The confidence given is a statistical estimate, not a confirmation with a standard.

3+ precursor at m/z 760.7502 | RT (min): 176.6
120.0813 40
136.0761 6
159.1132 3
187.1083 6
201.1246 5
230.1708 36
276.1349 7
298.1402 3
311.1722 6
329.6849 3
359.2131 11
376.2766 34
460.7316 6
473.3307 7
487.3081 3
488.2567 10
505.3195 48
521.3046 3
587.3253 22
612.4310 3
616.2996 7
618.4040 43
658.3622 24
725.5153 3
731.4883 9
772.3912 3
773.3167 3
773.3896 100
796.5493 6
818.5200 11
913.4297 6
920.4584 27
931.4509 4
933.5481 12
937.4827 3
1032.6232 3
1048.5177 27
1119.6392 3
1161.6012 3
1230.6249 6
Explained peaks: 376.2766 y1 +K(+229.16) | 505.3195 y2 +E | 618.4040 y3 +L | 731.4883 y4 +L | 818.5200 y5 +S | 933.5481 y6 +D | 1032.6232 y7 +V | 1119.6392 y8 +S | 359.2131 b1 +(+229.16)-E | 488.2567 b2 +E | 587.3253 b3 +V | 658.3622 b4 +A | 773.3896 b5 +D | 920.4584 b6 +F | 1048.5177 b7 +Q | 1161.6012 b8 +L | 487.3081 y2-H2O | 1230.6249 b9-H2O | 159.1132 int(SV-CO) | 187.1083 int(SV) | 201.1246 int(LS) | 276.1349 int(FQ) | 120.0813 immonium F | 230.1708 cleaved tag
ID: (+229.16)-EEVADFQLSVDSLLEK(+229.16)
P(correct): 99%
Elemental formula: C96[13C]8H168N20[15N]2O34
Precursor mass error: -0.6 ppm
Intensity explained: 87%
Cleavages seen: 15 of 15
Protein match: Probable arginine--tRNA ligase, mitochondrial (RARS2, Q5T160)
Taxon: Homo sapiens
Observed mass: 2279.229 Da

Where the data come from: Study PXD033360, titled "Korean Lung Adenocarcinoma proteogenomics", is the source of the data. Species: Homo sapiens. Conditions of this sample: material: lung tissue; clinical group: never-smoker lung adenocarcinoma without EGFR or ALK alteration; extract: tryptic peptides, high-pH reversed-phase fraction, global proteome; fraction: 8. Digestion protease: trypsin. Which instrument and fragmentation? Q Exactive and HCD.